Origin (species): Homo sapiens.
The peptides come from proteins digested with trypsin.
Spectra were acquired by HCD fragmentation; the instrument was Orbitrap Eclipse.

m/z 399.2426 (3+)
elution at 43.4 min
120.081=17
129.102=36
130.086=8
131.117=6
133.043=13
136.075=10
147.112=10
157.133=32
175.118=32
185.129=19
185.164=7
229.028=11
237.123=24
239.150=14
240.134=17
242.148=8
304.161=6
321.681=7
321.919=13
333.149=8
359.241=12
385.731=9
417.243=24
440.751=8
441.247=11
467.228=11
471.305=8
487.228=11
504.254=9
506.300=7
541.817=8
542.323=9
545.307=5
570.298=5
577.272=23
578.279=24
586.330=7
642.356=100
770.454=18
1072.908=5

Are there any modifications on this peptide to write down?
No.

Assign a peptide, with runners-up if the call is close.
LAIQKPADLAR
Confidence in the match: firm

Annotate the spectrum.
- y1, 175.12
- y3, 359.24
- y5, 545.31
- y6, 642.36
- y6^2+, 321.68
- y7, 770.45
- y7^2+, 385.73
- y9^2+, 506.30
- y10^2+, 541.82
- b2, 185.13
- y8-H2O^2+, 440.75
- y8-NH3^2+, 441.25
- a2, 157.13
- int. IQ, 242.15
- y10^2+ M+1, 542.32

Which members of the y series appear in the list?
y1, y3, y5, y6, y7, y9 and y10.

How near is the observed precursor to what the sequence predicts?
Theoretical m/z = 399.2434, thus error = -2.1 ppm.

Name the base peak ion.
The ion observed at m/z 642.356 is y6. It represents the last 6 residues (PADLAR), charge 1+.

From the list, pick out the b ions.
b2.